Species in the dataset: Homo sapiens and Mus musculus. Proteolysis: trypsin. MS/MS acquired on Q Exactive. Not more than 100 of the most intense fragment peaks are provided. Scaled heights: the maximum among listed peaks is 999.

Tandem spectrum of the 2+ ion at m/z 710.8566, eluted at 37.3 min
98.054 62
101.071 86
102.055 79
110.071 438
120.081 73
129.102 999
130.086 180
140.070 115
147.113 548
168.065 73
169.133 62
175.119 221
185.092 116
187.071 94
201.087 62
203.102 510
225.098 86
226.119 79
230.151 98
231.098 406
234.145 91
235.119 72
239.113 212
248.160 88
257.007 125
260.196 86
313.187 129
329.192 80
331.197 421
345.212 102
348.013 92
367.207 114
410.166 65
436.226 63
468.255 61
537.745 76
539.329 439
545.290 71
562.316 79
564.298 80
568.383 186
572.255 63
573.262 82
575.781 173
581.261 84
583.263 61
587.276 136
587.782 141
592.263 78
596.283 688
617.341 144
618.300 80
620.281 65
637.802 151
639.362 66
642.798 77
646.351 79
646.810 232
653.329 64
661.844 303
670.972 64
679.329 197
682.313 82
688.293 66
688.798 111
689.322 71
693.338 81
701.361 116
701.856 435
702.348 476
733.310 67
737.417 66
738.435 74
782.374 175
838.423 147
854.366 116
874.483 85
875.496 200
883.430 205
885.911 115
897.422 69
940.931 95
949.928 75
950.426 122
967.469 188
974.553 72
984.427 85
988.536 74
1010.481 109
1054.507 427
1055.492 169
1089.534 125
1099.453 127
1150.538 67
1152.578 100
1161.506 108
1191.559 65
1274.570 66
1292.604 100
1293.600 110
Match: KTHSEEFTNSLK (prob. 99%)
PTMs: none
Molecular formula: C61H97N17O22
Calculated mass: 1419.6994 Da
Error: -0.5 ppm
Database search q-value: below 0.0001
Measured neutral mass: 1419.699 Da
Peak identities: immonium E (102.055), immonium H (110.071), immonium F (120.081), y1-18 (129.102), y1-17 (130.086), y1 (147.113), b2 (230.151), y2 (260.196), b3 (367.207), b4-18 (436.226), b9(2+) (537.745), y5-17 (545.290), y5 (562.316), b10-18(2+) (572.255), b10(2+) (581.261), y10-18(2+) (587.276), y10-18(2+)+i (587.782), y10(2+) (596.283), b11(2+) (637.802), y11(2+) (646.810), p-18(2+) (701.856), p-17(2+) (702.348), y7 (838.423), y8 (967.469), y9 (1054.507), b10 (1161.506), y10 (1191.559), y11 (1292.604), y11+i (1293.600)